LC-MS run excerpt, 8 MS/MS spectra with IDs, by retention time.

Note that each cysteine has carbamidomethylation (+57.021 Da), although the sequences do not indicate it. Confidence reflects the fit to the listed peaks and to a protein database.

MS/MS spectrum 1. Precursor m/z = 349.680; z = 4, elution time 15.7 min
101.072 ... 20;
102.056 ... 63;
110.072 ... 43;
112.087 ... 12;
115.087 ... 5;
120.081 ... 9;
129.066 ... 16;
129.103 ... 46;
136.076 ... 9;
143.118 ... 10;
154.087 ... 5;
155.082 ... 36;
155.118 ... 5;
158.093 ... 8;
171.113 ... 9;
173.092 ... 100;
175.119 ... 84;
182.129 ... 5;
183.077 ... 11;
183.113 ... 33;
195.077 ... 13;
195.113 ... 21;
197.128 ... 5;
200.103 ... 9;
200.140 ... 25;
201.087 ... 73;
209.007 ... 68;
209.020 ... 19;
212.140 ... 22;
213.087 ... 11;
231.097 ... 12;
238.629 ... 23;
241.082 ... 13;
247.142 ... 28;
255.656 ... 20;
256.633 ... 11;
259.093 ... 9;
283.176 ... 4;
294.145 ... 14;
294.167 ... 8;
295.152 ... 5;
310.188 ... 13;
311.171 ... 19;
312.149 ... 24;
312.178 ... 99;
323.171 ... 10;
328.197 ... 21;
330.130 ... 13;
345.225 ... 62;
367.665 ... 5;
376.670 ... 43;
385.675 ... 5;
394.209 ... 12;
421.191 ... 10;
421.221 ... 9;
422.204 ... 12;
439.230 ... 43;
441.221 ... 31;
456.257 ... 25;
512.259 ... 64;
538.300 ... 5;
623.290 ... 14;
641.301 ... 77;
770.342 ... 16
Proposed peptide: KAQQVAEEAEHR
P(correct): 99%
Other contenders: none found
Labelled peaks:
* 101.07 = immonium Q
* 102.06 = immonium E
* 110.07 = immonium H
* 112.09 = immonium R-17
* 143.12 = VA-28 internal
* 158.09 = y1-17
* 171.11 = VA internal
* 173.09 = AE-28 internal
* 175.12 = y1
* 182.13 = b2-18
* 183.08 = AE-18 internal
* 183.11 = b2-17
* 200.10 = AQ internal
* 200.14 = b2
* 201.09 = AE internal
* 231.10 = EE-28 internal
* 241.08 = EE-18 internal
* 256.63 = y4^2+
* 259.09 = EE internal
* 294.17 = y2-18
* 295.15 = y2-17
* 310.19 = b3-18
* 311.17 = b3-17
* 312.15 = y5-18^2+
* 312.18 = y2
* 328.20 = b3
* 330.13 = AEE internal
* 376.67 = y6-18^2+
* 385.68 = y6^2+
* 421.19 = y7^2+
* 439.23 = b4-17
* 441.22 = y3
* 456.26 = b4
* 512.26 = y4
* 538.30 = b5-17
* 623.29 = y5-18
* 641.30 = y5
* 770.34 = y6

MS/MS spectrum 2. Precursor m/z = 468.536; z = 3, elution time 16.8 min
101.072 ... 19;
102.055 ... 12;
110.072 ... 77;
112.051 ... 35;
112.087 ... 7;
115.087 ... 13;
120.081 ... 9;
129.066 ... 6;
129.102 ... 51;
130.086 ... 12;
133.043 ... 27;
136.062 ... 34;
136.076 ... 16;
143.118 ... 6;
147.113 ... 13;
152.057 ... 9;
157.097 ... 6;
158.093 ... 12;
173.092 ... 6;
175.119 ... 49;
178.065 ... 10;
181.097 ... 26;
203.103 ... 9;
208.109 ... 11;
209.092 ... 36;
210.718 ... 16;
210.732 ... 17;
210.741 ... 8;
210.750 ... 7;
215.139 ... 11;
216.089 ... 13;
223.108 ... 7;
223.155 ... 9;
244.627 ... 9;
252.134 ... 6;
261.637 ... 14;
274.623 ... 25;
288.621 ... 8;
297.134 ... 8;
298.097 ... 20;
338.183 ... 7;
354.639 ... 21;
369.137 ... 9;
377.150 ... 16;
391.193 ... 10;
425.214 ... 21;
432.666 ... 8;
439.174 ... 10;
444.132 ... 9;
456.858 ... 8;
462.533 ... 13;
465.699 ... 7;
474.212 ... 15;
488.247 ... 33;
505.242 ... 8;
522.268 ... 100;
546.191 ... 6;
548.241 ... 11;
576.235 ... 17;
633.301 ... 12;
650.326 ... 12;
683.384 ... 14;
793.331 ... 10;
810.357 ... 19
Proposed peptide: QPACHCQPSYR
P(correct): 99%
Other contenders: none found
Labelled peaks:
* 101.07 = a1
* 110.07 = immonium H
* 112.09 = immonium R-17
* 133.04 = immonium C(cam)
* 136.08 = immonium Y
* 158.09 = y1-17
* 175.12 = y1
* 208.11 = b2-18
* 209.09 = b2-17
* 261.64 = y4^2+
* 288.62 = b5-18^2+
* 298.10 = CH internal
* 338.18 = y2
* 369.14 = ACH internal
* 425.21 = y3
* 432.67 = b7-18^2+
* 439.17 = b4-18
* 462.53 = precursor-18^3+
* 465.70 = y7-17^2+
* 474.21 = y7^2+
* 505.24 = y4-17
* 522.27 = y4
* 576.24 = b5-18
* 633.30 = y5-17
* 650.33 = y5
* 793.33 = y6-17
* 810.36 = y6

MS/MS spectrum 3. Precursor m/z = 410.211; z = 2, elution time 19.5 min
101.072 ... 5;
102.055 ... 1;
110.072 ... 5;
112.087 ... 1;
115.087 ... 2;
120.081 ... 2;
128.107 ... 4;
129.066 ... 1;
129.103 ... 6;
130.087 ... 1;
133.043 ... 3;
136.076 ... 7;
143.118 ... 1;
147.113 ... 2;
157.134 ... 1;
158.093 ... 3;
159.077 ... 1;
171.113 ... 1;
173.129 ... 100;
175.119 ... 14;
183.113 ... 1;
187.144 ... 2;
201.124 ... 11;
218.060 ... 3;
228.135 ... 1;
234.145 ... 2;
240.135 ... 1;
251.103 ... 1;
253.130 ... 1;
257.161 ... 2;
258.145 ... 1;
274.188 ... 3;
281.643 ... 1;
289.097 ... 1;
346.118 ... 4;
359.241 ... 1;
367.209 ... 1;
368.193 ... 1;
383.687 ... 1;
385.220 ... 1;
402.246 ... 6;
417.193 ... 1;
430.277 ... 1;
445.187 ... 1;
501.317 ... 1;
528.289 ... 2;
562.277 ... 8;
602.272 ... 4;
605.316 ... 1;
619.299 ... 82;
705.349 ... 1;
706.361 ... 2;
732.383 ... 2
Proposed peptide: SLGCQVR
P(correct): 99%
Other contenders: none found
Labelled peaks:
* 101.07 = immonium Q
* 112.09 = immonium R-17
* 133.04 = immonium C(cam)
* 143.12 = LG-28 internal
* 158.09 = y1-17
* 171.11 = LG internal
* 173.13 = a2
* 175.12 = y1
* 183.11 = b2-18
* 201.12 = b2
* 218.06 = GC internal
* 228.14 = QV internal
* 240.14 = b3-18
* 257.16 = y2-17
* 258.15 = b3
* 274.19 = y2
* 281.64 = y4^2+
* 289.10 = CQ internal
* 346.12 = GCQ internal
* 385.22 = y3-17
* 402.25 = y3
* 445.19 = GCQV internal
* 562.28 = y4
* 602.27 = y5-17
* 619.30 = y5
* 732.38 = y6

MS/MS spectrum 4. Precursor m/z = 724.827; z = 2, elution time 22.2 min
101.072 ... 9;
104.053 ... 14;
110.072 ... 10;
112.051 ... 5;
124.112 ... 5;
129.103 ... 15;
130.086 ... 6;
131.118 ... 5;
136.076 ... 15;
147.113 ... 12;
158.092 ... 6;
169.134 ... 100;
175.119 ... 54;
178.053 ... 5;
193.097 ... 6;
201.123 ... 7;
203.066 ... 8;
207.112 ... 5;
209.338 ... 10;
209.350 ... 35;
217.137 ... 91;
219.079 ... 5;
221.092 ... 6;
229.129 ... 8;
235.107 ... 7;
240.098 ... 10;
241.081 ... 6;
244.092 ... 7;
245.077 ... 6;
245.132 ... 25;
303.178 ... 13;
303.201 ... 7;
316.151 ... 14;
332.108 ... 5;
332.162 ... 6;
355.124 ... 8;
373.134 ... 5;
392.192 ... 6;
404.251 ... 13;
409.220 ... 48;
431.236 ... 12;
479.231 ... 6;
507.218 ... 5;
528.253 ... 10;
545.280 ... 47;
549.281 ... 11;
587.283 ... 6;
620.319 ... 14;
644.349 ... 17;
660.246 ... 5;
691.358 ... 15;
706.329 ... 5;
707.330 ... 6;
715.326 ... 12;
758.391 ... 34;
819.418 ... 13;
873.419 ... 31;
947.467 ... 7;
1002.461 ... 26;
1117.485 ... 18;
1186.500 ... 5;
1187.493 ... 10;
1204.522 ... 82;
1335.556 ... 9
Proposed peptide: LMSDEDNVNQQR
P(correct): 99%
Other contenders: none found
Labelled peaks:
* 101.07 = immonium Q
* 104.05 = immonium M
* 158.09 = y1-17
* 175.12 = y1
* 203.07 = SD internal
* 217.14 = a2
* 219.08 = MS internal
* 245.08 = DE internal
* 245.13 = b2
* 303.18 = y2
* 332.11 = SDE internal
* 332.16 = b3
* 431.24 = y3
* 528.25 = y4-17
* 545.28 = y4
* 644.35 = y5
* 758.39 = y6
* 873.42 = y7
* 1002.46 = y8
* 1117.49 = y9
* 1186.50 = y10-18
* 1187.49 = y10-17
* 1204.52 = y10
* 1335.56 = y11

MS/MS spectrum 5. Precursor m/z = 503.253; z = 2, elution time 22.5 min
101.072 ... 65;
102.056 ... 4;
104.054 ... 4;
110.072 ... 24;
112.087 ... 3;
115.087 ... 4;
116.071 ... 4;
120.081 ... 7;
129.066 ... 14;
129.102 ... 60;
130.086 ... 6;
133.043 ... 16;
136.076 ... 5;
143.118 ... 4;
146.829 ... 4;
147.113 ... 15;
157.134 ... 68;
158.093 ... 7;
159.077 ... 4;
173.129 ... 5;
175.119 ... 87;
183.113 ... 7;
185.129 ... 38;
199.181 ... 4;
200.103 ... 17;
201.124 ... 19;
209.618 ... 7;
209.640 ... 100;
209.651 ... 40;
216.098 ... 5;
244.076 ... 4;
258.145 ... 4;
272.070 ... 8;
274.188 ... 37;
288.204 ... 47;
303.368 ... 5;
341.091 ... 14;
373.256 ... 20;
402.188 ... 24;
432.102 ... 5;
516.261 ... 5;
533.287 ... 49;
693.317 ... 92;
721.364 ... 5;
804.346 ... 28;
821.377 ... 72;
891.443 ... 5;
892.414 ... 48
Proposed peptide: LAQCCVVR
P(correct): 99%
Other contenders: none found
Labelled peaks:
* 101.07 = immonium Q
* 112.09 = immonium R-17
* 133.04 = immonium C(cam)
* 157.13 = a2
* 158.09 = y1-17
* 175.12 = y1
* 185.13 = b2
* 200.10 = AQ internal
* 274.19 = y2
* 373.26 = y3
* 516.26 = y4-17
* 533.29 = y4
* 693.32 = y5
* 804.35 = y6-17
* 821.38 = y6
* 892.41 = y7

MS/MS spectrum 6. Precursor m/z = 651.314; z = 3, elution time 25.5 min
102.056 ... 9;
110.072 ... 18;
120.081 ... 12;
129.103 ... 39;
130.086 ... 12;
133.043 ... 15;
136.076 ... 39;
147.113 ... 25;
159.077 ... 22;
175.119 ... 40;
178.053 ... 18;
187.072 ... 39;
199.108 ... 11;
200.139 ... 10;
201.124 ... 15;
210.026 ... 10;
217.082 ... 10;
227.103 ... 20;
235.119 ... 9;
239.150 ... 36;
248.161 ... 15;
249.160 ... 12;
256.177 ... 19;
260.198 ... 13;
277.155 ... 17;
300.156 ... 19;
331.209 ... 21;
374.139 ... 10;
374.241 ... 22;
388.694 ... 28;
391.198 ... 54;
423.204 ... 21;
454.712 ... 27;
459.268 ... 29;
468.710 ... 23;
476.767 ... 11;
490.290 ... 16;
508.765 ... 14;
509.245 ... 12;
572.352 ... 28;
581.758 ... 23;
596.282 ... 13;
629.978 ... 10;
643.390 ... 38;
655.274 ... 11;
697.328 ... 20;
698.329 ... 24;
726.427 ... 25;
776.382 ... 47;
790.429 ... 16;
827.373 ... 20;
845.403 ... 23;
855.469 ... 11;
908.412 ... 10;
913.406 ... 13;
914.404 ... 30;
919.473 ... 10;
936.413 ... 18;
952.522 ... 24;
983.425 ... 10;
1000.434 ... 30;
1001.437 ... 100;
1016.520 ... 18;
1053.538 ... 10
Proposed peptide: VRPHGGGDCPEM[Oxidation]ALQGVR
P(correct): 99%
Other contenders: none found
Labelled peaks:
* 102.06 = immonium E
* 110.07 = immonium H
* 133.04 = immonium C(cam)
* 175.12 = y1
* 239.15 = b2-17
* 256.18 = b2
* 331.21 = y3
* 374.14 = PEM[Oxidation] internal
* 388.69 = b8^2+
* 459.27 = y4
* 468.71 = b9^2+
* 476.77 = y9-64^2+
* 490.29 = b4
* 508.77 = y9^2+
* 572.35 = y5
* 581.76 = b11^2+
* 629.98 = precursor-64^3+
* 643.39 = y6
* 655.27 = b12^2+
* 726.43 = y7-64
* 776.38 = b8
* 790.43 = y7
* 855.47 = y8-64
* 908.41 = a9
* 919.47 = y8
* 936.41 = b9
* 952.52 = y9-64
* 1016.52 = y9

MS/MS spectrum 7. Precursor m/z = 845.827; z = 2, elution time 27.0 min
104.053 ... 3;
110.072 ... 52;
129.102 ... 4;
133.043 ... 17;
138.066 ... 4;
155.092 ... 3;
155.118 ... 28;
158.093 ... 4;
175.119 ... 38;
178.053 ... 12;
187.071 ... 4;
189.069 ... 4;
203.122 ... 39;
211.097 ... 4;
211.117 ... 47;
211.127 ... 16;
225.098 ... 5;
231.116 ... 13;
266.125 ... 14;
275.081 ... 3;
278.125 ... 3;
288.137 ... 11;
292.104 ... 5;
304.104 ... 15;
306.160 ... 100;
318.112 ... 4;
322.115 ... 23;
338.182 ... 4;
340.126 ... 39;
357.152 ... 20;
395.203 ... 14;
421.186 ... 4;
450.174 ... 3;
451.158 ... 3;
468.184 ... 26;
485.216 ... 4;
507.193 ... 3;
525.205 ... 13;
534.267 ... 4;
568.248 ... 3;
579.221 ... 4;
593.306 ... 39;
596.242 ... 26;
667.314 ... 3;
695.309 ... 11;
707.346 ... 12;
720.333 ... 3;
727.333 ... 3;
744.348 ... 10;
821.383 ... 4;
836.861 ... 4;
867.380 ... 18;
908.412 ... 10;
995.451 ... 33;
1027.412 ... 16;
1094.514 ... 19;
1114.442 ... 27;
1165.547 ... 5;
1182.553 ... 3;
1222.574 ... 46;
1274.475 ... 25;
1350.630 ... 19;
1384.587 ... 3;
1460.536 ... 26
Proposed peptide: VMGECSCCNPTGYR
P(correct): 99%
Other contenders: none found
Labelled peaks:
* 104.05 = immonium M
* 133.04 = immonium C(cam)
* 158.09 = y1-17
* 175.12 = y1
* 203.12 = a2
* 231.12 = b2
* 288.14 = b3
* 318.11 = MGE internal
* 338.18 = y2
* 395.20 = y3
* 593.31 = y5
* 707.35 = y6
* 867.38 = y7
* 1027.41 = y8
* 1114.44 = y9
* 1274.48 = y10
* 1460.54 = y12

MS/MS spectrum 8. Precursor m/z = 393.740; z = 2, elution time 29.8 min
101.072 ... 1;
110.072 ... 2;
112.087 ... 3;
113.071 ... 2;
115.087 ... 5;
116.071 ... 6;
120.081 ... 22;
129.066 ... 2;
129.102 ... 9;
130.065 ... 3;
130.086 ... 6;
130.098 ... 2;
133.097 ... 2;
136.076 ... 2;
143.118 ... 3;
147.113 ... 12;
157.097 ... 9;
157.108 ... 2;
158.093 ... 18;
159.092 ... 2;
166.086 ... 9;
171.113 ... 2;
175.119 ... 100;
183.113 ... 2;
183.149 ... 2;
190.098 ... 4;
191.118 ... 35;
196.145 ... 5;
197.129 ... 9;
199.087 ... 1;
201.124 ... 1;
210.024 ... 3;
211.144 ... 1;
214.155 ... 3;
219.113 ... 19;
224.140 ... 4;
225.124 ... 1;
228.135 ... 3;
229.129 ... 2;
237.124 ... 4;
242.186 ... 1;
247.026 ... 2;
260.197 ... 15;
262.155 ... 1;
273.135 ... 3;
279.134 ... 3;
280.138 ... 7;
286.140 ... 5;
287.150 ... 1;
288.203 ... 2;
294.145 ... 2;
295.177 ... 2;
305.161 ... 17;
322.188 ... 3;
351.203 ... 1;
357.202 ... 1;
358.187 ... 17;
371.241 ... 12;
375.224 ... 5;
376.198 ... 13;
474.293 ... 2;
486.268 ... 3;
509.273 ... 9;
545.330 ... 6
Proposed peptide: QLAVDIK
P(correct): 90%
Other contenders: none found
Labelled peaks:
* 101.07 = a1
* 129.10 = y1-18
* 130.09 = y1-17
* 147.11 = y1
* 214.16 = a2
* 224.14 = b2-18
* 225.12 = b2-17
* 242.19 = y2-18
* 260.20 = y2
* 295.18 = b3-18
* 375.22 = y3
* 474.29 = y4
* 509.27 = b5-18
* 545.33 = y5

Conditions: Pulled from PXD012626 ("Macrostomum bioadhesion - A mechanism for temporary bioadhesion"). The sample comes from Macrostomum lignano. Sample details: strain: DV1; material: tail tissue; extract: deglycosylated. Digestion of the proteins employed trypsin. Instrument used: Q Exactive. Fragmentation used: HCD.